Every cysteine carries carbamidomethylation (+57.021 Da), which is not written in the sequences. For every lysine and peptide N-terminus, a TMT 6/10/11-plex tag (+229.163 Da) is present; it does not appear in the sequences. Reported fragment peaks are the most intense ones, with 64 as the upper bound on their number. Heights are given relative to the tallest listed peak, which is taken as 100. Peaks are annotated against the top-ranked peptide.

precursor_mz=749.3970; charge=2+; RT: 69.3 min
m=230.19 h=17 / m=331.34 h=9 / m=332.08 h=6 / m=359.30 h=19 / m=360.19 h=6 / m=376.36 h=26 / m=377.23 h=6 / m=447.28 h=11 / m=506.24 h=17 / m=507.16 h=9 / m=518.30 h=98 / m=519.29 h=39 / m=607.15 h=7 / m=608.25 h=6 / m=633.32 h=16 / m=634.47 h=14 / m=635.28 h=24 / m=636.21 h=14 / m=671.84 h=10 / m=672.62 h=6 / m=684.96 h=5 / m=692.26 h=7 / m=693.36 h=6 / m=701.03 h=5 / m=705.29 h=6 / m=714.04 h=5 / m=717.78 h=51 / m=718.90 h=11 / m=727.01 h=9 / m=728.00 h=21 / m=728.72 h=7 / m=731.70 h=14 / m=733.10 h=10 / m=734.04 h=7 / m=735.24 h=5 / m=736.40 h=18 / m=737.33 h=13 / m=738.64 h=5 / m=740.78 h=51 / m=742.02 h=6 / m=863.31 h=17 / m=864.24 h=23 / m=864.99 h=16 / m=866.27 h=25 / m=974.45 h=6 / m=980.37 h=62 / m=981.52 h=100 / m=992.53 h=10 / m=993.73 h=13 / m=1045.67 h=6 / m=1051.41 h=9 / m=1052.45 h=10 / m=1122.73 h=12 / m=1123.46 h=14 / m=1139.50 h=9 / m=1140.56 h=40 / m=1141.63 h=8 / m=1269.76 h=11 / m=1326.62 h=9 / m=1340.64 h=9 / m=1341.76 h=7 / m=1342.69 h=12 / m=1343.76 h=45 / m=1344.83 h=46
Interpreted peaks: 376.36: y1, 447.28: y2, 518.30: y3, 633.32: y4, 863.31: y6, 992.53: y7, 1139.50: y8, 506.24: b2, 635.28: b3, 736.40: b4, 980.37: b6, 1051.41: b7, 974.45: y7-H2O, 331.34: a1, 607.15: a3, 359.30: b1 or y1-NH3, 740.78: p-H2O(2+), 377.23: y1 13C, 519.29: y3 13C
Candidates:
1. EFETEDAAK (prob. 99%)
PTMs: only the fixed ones
Precursor error: +2.0 ppm
Explained intensity: 40%
Bond coverage: 8 of 8
Taxon: Paratrimastix pyriformis
Neutral mass: 1496.779 Da
Termini: one end was not made by the enzyme
Order not shown by the fragments: none

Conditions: Source organism: Paratrimastix pyriformis. Sample conditions: material: cells; tmt channels: differential centrifugation subcellular fractions (LOPIT). Digestion enzyme: trypsin. Data were collected with CID fragmentation on Orbitrap Fusion. Low-resolution MS/MS; allow 0.5 m/z on fragment masses.